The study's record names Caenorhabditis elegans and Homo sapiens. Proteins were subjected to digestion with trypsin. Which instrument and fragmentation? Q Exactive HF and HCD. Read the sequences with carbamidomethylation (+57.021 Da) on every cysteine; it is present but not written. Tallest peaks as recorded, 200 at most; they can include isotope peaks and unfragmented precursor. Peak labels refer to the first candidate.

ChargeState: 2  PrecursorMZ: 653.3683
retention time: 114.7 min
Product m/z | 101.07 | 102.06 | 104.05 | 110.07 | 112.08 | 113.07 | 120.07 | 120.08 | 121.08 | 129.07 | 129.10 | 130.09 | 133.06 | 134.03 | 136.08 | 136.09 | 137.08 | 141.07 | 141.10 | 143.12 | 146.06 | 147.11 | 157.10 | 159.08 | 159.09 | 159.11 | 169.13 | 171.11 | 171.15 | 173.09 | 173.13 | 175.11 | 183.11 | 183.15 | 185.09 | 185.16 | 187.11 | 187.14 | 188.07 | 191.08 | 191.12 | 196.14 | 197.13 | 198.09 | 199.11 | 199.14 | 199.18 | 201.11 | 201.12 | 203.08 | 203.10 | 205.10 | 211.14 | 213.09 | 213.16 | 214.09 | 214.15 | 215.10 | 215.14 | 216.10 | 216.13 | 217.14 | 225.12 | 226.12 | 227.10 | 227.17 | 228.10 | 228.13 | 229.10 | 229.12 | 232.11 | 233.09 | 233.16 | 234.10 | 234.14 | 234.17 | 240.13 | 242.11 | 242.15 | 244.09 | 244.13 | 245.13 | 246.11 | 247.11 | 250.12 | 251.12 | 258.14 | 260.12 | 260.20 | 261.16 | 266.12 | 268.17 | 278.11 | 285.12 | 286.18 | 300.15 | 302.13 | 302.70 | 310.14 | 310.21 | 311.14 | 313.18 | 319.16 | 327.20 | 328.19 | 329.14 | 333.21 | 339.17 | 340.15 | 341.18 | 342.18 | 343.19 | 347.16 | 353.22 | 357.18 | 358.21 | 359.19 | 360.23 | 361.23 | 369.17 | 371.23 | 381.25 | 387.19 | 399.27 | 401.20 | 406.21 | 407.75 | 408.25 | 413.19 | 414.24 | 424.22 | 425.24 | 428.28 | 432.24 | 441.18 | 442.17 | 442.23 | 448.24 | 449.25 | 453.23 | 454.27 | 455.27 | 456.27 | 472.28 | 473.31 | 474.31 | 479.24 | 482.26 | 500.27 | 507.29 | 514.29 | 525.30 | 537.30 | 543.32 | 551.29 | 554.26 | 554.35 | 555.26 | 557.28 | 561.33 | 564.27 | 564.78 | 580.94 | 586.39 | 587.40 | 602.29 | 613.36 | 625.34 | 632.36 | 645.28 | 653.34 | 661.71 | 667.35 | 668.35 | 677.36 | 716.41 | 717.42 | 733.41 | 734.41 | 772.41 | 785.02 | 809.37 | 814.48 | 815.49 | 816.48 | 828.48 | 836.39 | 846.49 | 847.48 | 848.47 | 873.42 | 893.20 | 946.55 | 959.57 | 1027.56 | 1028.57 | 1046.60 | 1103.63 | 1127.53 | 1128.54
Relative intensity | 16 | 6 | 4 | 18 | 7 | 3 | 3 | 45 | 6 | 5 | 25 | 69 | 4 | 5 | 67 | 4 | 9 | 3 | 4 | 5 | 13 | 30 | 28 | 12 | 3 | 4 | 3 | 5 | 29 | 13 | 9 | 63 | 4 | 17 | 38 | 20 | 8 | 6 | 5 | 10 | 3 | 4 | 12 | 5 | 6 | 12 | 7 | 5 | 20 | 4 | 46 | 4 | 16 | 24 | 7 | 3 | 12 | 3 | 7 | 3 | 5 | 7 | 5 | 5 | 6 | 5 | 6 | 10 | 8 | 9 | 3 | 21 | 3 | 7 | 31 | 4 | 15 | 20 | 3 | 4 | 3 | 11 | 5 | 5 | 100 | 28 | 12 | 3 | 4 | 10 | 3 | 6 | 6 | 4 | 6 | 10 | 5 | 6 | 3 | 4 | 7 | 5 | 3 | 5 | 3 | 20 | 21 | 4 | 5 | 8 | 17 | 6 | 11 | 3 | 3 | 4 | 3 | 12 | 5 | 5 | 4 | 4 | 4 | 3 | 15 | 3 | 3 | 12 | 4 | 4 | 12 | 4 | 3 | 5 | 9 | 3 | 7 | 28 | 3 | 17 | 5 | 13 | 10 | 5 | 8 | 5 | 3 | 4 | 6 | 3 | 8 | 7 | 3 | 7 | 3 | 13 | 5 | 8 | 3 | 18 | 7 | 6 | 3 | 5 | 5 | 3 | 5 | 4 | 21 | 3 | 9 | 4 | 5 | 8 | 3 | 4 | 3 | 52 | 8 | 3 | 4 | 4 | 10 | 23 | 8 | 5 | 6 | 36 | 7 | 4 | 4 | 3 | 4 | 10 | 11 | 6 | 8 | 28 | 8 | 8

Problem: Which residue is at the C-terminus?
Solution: That is lysine (K).

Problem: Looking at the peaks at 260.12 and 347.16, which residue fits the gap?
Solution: The gap comes to 87.04. The residue that fits is serine (S), residue mass 87.03.

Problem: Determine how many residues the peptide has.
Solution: 13 residues long.

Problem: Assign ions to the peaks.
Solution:
| m/z | ion |
|---|---|
| 147.11 | y1 |
| 234.14 | y2 |
| 333.21 | y3 |
| 448.24 | y4 |
| 561.33 | y5 |
| 632.36 | y6 |
| 733.41 | y7 |
| 846.49 | y8 |
| 959.57 | y9 |
| 1103.63 | y11 |
| 203.10 | b2 |
| 260.12 | b3 |
| 347.16 | b4 |
| 129.10 | y1-H2O |
| 130.09 | y1-NH3 |
| 216.13 | y2-H2O |
| 543.32 | y5-H2O |
| 828.48 | y8-H2O |
| 185.09 | b2-H2O |
| 242.11 | b3-H2O |
| 329.14 | b4-H2O |
| 442.23 | b5-H2O |
| 175.11 | a2 |
| 319.16 | a4 |
| 228.10 | internal-TGS-H2O |
| 240.13 | internal-GSL-H2O |
| 246.11 | internal-TGS |
| 258.14 | internal-GSL |
| 268.17 | internal-LTA-H2O |
| 286.18 | internal-LTA |
| 300.15 | internal-AID |
| 302.13 | internal-DVS |
| 328.19 | internal-IDV |
| 401.20 | internal-TAID |
| 449.25 | y4 isotope |
| 734.41 | y7 isotope |

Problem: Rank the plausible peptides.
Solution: TTGSLLTAIDVSK, probability 99%
Likely interfering peptide: NYPDPMLIVNK, 2+, precursor 652.34. Ions: y2 261.16, b2 278.11, y3 360.23, y4 473.31, y5 586.39, y7 814.48